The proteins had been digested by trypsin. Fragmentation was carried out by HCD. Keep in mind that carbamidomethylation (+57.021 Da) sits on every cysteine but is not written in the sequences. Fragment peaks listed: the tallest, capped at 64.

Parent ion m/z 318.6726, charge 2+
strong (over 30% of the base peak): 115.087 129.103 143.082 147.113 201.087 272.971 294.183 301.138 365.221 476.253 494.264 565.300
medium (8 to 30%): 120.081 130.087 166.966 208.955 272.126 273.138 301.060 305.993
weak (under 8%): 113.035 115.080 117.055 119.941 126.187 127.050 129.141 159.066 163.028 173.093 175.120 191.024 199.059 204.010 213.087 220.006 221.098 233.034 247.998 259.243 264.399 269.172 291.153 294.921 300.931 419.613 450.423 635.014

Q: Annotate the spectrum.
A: 147.113 = y1+ | 294.183 = y2+ | 365.221 = y3+ | 494.264 = y4+ | 565.300 = y5+ | 143.082 = b2+ | 272.126 = b3+ | 129.103 = y1-H2O+ | 130.087 = y1-NH3+ | 476.253 = y4-H2O+ | 115.087 = a2+ | 173.093 = internal AE-CO | 201.087 = internal AE | 120.081 = immonium F

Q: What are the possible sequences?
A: AAEAFK (0.99)

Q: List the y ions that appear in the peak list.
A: y1, y2, y3, y4 and y5.

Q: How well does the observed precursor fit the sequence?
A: Since the calculated m/z is 318.6712, the error works out to +4.3 ppm.

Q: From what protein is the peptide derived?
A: Epidermal growth factor receptor kinase substrate 8-like protein 2 (EPS8L2, Q9H6S3), residues 276 to 281.

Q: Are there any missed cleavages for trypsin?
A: Zero missed sites.